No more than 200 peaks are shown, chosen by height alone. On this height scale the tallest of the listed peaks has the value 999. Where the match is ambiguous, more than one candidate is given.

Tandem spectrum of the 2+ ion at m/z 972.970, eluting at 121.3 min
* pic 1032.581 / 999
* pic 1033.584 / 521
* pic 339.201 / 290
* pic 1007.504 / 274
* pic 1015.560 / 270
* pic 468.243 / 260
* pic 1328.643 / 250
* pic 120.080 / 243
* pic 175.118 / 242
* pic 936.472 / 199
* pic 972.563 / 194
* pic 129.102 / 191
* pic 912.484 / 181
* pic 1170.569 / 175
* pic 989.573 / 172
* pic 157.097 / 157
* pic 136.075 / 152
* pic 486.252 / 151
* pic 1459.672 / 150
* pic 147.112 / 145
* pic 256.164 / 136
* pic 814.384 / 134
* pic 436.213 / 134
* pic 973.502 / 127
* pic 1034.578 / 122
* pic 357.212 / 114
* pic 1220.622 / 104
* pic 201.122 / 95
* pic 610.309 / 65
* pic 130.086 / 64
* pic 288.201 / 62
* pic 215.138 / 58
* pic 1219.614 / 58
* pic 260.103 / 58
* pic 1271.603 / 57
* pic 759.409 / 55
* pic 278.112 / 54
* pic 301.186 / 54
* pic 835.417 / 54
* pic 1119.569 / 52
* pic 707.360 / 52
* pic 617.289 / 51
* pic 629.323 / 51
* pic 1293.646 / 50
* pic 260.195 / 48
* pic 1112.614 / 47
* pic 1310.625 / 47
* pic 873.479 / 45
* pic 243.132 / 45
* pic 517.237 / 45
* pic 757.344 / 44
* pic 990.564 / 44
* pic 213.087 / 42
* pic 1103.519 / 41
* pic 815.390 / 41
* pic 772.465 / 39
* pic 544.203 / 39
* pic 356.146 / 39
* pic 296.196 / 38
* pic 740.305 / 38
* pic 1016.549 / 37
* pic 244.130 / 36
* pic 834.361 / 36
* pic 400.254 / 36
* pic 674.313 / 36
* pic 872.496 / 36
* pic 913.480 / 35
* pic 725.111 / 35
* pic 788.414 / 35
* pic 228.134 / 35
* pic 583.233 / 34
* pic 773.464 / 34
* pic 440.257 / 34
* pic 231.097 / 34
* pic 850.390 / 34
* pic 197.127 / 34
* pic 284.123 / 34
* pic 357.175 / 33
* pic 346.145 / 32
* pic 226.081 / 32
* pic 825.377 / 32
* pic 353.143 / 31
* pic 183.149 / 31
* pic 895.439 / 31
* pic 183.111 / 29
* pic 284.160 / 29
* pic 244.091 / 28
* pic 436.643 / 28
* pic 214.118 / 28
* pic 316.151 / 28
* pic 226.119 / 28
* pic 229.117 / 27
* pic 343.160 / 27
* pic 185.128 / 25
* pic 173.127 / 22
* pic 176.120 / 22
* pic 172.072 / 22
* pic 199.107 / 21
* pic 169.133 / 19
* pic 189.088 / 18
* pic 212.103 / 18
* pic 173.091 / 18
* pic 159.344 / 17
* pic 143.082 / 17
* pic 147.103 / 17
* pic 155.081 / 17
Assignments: 175.118 = y1 +R; 436.213 = y4 +SSS; 707.360 = y7 +SAL; 835.417 = y8 +Q; 936.472 = y9 +T; 1007.504 = y10 +A; 1170.569 = y11 +Y; 1271.603 = y12 +T; 1328.643 = y13 +G; 1459.672 = y14 +M; 157.097 = b1 +(carb)-L; 256.164 = b2 +V; 357.212 = b3 +T; 486.252 = b4 +E; 617.289 = b5 +M; 674.313 = b6 +G; 1310.625 = y13-H2O; 339.201 = b3-H2O; 468.243 = b4-H2O; 757.344 = b7-H2O; 129.102 = a1; 155.081 = internal-AT-H2O; 173.091 = internal-AT; 173.127 = internal-VT-CO; 183.111 = internal-VT-H2O; 185.128 = internal-AL; 201.122 = internal-VT; 213.087 = internal-TE-H2O; 231.097 = internal-TE; 136.075 = immonium Y; 176.120 = y1 13C
Proposed peptide: (carb)-LVTEMGTYATQSALSSSR (very strong, 99%)
Chemical formula: C80H133N23O31S
Theoretical neutral mass: 1943.9259 Da
Share of listed intensity explained: 39%
Source protein: Coatomer subunit beta (COPB1, P53618)
Position in protein: 514-531
Organism: Homo sapiens
Measured neutral mass: 1943.925 Da
Stretches of unproven order: S12-L14

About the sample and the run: Source organism: Homo sapiens. Digestion protease: trypsin. Fragmented by HCD.